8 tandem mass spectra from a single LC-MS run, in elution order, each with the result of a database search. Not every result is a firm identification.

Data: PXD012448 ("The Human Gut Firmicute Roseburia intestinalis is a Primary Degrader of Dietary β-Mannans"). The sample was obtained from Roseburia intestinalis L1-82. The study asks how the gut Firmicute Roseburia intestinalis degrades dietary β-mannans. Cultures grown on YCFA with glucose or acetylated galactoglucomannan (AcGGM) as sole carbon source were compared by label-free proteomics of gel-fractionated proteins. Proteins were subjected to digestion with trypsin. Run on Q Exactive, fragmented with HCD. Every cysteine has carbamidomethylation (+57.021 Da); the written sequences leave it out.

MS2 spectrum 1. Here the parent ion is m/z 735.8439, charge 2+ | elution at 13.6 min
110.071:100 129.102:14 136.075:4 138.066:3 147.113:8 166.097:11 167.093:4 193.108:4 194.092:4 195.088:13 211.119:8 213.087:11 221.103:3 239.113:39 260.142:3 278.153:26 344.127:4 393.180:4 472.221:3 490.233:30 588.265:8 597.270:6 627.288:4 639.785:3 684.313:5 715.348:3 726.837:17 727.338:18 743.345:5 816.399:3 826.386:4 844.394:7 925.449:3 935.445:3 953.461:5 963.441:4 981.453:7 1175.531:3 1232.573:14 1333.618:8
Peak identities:
147.11  y(1) +K
278.15  y(2) +M
393.18  y(3) +D
490.23  y(4) +P
627.29  y(5) +H
684.31  y(6) +G
925.45  y(8) +LQ
1232.57  y(11) +GSY
1333.62  y(12) +T
239.11  b(2) +HT
844.39  b(8)
981.45  b(9) +H
597.27  b(11)^2 +PD
129.10  y(1)-18
260.14  y(2)-18
472.22  y(4)-18
221.10  b(2)-18
826.39  b(8)-18
963.44  b(9)-18
588.27  b(11)-18^2
211.12  a(2)
816.40  a(8)
953.46  a(9)
726.84  p-18^2
167.09  int. GH-28
195.09  int. GH
213.09  int. PD
344.13  int. PDM
110.07  imm H
136.08  imm Y
727.34  p-18^2 13C
Proposed sequence: HTGSYLQGHPDMK
Confidence: 99%
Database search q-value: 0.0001

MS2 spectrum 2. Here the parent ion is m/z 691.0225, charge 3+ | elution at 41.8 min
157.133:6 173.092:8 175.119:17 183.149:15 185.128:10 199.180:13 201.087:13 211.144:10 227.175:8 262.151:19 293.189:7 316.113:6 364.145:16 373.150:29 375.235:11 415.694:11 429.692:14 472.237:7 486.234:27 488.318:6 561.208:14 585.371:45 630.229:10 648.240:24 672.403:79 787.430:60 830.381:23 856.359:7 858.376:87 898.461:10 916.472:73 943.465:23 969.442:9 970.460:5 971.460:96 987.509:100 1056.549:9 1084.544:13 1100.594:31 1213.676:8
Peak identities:
175.12  y(1) +R
262.15  y(2) +S
375.24  y(3) +L
488.32  y(4) +L
585.37  y(5) +P
293.19  y(5)^2
672.40  y(6) +S
787.43  y(7) +D
916.47  y(8) +E
987.51  y(9) +A
1100.59  y(10) +I
1213.68  y(11) +L
561.21  b(4)
648.24  b(5) +S
373.15  b(6)^2 +P
858.38  b(7) +I
429.69  b(7)^2
971.46  b(8) +L
486.23  b(8)^2
1084.54  b(9) +I
898.46  y(8)-18
630.23  b(5)-18
316.11  b(5)-17^2
364.15  b(6)-18^2
830.38  a(7)
943.47  a(8)
1056.55  a(9)
157.13  int. IA-28
173.09  int. AE-28
183.15  int. PI-28
185.13  int. IA
199.18  int. IL-28
201.09  int. AE
211.14  int. PI
227.18  int. IL
Proposed sequence: ERCDSPILIAEDSPLLSR
Confidence: 99%
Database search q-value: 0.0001
Source protein: Stage 0 sporulation protein A homolog (cheV, C7G6V9)

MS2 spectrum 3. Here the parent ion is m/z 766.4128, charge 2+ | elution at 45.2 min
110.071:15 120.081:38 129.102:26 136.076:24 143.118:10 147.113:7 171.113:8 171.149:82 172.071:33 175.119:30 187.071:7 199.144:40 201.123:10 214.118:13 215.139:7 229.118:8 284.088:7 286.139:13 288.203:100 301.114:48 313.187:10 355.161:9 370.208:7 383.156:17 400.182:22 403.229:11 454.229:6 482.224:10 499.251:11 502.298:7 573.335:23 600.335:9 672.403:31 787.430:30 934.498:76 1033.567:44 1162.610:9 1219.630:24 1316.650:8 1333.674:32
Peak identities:
175.12  y(1) +R
288.20  y(2) +L
403.23  y(3) +D
502.30  y(4) +V
573.34  y(5) +A
672.40  y(6) +V
787.43  y(7) +D
934.50  y(8) +F
1033.57  y(9) +V
1162.61  y(10) +E
1219.63  y(11) +G
1333.67  y(12) +N
199.14  b(2) +VV
313.19  b(3) +N
370.21  b(4) +G
499.25  b(5) +E
1316.65  y(12)-17
482.22  b(5)-17
171.15  a(2)
143.12  int. VA-28
171.11  int. VA
172.07  int. NG
187.07  int. GE
201.12  int. EV-28
214.12  int. VN
229.12  int. EV
286.14  int. GEV
301.11  int. NGE
400.18  int. VNGE
120.08  imm F
Proposed sequence: VVNGEVFDVAVDLR
Confidence: 99%
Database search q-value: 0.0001
Source protein: dTDP-4-dehydrorhamnose 3,5-epimerase (rfbC, C7G9J8)

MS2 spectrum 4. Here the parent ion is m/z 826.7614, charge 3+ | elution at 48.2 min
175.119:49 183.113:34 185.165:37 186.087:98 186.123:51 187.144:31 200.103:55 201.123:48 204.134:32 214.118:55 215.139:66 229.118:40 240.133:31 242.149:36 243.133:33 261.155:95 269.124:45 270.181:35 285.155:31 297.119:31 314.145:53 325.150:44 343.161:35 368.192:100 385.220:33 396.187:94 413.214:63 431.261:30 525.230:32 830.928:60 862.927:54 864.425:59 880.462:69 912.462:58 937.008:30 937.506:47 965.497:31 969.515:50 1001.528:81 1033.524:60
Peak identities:
204.13  y(2) +GK
261.16  y(3) +G
431.26  y(5) +GL
862.93  y(16)^2
912.46  y(17)^2 +V
1033.52  y(19)^2 +EI
200.10  b(3) +GAA
314.15  b(4) +N
413.21  b(5) +V
186.12  y(2)-18
830.93  y(16)-64^2
880.46  y(17)-64^2
1001.53  y(19)-64^2
297.12  b(4)-17
396.19  b(5)-17
525.23  b(6)-17
385.22  a(5)
270.18  int. IVG
285.16  int. ANV
325.15  int. NVE-18
343.16  int. NVE
Proposed sequence: GAANVEIVGLM[+15.9949]VSLNRM[+15.9949]EMGLGGK
Confidence: 35%
Other candidates: GAANVEIVGLM[+15.9949]VSLNRMEM[+15.9949]GLGGK [35%]; GAANVEIVGLMVSLNRM[+15.9949]EM[+15.9949]GLGGK [20%]
The fragments leave the site open.

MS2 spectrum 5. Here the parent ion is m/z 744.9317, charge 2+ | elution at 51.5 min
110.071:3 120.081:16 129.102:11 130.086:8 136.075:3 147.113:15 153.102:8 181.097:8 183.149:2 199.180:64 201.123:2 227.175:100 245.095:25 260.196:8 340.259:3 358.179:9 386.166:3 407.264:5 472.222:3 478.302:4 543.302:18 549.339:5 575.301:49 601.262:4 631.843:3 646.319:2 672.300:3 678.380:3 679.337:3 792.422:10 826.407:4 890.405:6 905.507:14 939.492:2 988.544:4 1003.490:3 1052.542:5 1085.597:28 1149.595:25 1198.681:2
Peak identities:
147.11  y(1) +K
260.20  y(2) +I
407.26  y(3) +F
478.30  y(4) +A
549.34  y(5) +A
678.38  y(6) +E
792.42  y(7) +N
905.51  y(8) +I
1052.54  y(9) +M[+15.9949]
1149.60  y(10) +P
575.30  y(10)^2
631.84  y(11)^2 +I
227.18  b(2) +IL
340.26  b(3) +I
129.10  y(1)-18
130.09  y(1)-17
988.54  y(9)-64
1085.60  y(10)-64
543.30  y(10)-64^2
1198.68  y(11)-64
199.18  a(2)
245.10  int. PM[+15.9949]
358.18  int. IPM[+15.9949]
386.17  int. NEAA
472.22  int. PM[+15.9949]IN
601.26  int. PM[+15.9949]INE
672.30  int. PM[+15.9949]INEA
120.08  imm F
Proposed sequence: ILIPM[+15.9949]INEAAFIK
Confidence: 99%
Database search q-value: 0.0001

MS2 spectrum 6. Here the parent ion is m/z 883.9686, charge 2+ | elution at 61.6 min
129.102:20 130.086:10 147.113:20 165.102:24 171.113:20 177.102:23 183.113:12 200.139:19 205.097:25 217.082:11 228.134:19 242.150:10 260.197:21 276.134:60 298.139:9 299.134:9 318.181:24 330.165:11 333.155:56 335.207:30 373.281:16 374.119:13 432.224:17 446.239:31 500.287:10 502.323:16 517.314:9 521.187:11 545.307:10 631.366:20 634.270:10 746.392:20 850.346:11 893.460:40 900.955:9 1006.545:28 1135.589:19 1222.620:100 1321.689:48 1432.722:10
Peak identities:
147.11  y(1) +K
260.20  y(2) +L
373.28  y(3) +L
502.32  y(4) +E
631.37  y(5) +E
746.39  y(6) +D
893.46  y(7) +F
1006.55  y(8) +L
1135.59  y(9) +E
1222.62  y(10) +S
1321.69  y(11) +V
171.11  b(2) +IG
318.18  b(3) +F
446.24  b(4) +Q
545.31  b(5) +V
129.10  y(1)-18
130.09  y(1)-17
1432.72  y(12)-17
517.31  a(5)
177.10  int. GF-28
200.14  int. QV-28
205.10  int. GF
217.08  int. SE
228.13  int. QV
276.13  int. FQ
330.17  int. SEL
333.16  int. GFQ
374.12  int. DEE
432.22  int. GFQV
521.19  int. FDEE
Proposed sequence: IGFQVSELFDEELLK
Confidence: 99%
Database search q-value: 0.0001
Source protein: Adenylosuccinate synthetase (purA, C7G7Z6)

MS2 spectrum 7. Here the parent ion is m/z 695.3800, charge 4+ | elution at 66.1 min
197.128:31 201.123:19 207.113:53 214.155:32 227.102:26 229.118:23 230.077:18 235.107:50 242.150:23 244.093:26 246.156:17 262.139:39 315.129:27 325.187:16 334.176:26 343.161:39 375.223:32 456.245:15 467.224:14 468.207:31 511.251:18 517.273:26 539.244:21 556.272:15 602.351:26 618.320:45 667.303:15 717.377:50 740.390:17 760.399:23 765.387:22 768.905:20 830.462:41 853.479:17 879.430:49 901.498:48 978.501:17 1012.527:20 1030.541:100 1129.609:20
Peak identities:
262.14  y(2) +DK
375.22  y(3) +I
602.35  y(5) +NL
717.38  y(6) +D
830.46  y(7) +I
901.50  y(8) +A
1030.54  y(9) +E
1129.61  y(10) +V
242.15  b(2) +QL
556.27  b(6)
768.91  b(15)^2
1012.53  y(9)-18
467.22  b(5)-18
468.21  b(5)-17
539.24  b(6)-17
667.30  b(7)-17
618.32  b(12)-17^2
214.16  a(2)
201.12  int. VE-28
227.10  int. PE
229.12  int. VE
230.08  int. DN
244.09  int. GAD
315.13  int. DAQ
343.16  int. IDN
456.25  int. TKPE
511.25  int. PEIGN
Proposed sequence: QLGADAQLTKPEIGNLVEAIDNLIDK
Confidence: 90%
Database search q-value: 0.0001
Source protein: Stage 0 sporulation protein A homolog (cheV, C7G6V9)
Apparently also in the isolation window: SFVAGADISEMVNFTAAEAR, 3+, precursor 696.00. Ions: b(2) 235.11, y(2) 246.16, b(3) 334.18, y(5) 517.27, y(7) 765.39, y(8) 879.43, y(9) 978.50

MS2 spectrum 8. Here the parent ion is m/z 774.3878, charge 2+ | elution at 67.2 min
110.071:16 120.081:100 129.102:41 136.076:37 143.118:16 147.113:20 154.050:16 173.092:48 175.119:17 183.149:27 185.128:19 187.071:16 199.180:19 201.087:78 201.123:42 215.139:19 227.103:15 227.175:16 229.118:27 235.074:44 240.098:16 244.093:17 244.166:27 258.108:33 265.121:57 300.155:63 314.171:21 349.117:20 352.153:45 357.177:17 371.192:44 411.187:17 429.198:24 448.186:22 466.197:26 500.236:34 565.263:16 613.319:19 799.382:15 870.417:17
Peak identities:
265.12  y(2) +M[+15.9949]V
352.15  y(3) +S
466.20  y(4) +N
565.26  y(5) +V
201.09  b(2) +AE
314.17  b(3) +L
429.20  b(4) +D
500.24  b(5) +A
613.32  b(6) +L
799.38  b(8) +AD
870.42  b(9) +A
201.12  y(2)-64
448.19  y(4)-18
411.19  b(4)-18
173.09  a(2)
258.11  int. ADA
300.16  int. LDA
349.12  int. NSM[+15.9949]
371.19  int. DALA
Proposed sequence: AELDALADAIVNSM[+15.9949]V
Confidence: 99%
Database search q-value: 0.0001